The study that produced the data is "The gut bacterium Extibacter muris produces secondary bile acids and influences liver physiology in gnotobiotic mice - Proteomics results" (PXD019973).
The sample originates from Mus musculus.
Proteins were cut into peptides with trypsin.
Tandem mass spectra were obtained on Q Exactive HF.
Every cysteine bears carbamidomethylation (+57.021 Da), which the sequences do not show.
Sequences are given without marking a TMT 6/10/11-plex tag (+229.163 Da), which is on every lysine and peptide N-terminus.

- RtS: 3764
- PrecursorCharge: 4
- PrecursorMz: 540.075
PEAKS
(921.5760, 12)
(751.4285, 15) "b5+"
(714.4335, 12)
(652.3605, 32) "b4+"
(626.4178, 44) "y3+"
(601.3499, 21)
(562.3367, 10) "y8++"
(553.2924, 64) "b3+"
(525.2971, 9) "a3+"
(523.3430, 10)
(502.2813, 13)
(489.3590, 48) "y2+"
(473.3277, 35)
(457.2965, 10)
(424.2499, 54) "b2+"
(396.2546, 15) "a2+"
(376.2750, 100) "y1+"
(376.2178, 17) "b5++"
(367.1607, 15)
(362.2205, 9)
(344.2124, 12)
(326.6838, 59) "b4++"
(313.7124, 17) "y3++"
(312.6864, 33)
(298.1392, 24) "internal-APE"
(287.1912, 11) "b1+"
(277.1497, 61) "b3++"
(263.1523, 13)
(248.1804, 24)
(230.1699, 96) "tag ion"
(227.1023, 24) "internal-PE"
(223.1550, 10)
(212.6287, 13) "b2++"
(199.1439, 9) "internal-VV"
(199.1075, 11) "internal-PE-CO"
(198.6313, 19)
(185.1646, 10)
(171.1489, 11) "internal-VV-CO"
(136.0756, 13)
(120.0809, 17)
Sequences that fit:
1) GHEVVVIAPEASIHIK (prob. 99%)
Modifications: only the fixed ones
Matched intensity: 72%
Bonds covered: 9 of 15
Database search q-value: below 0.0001
Precursor neutral mass: 2156.271 Da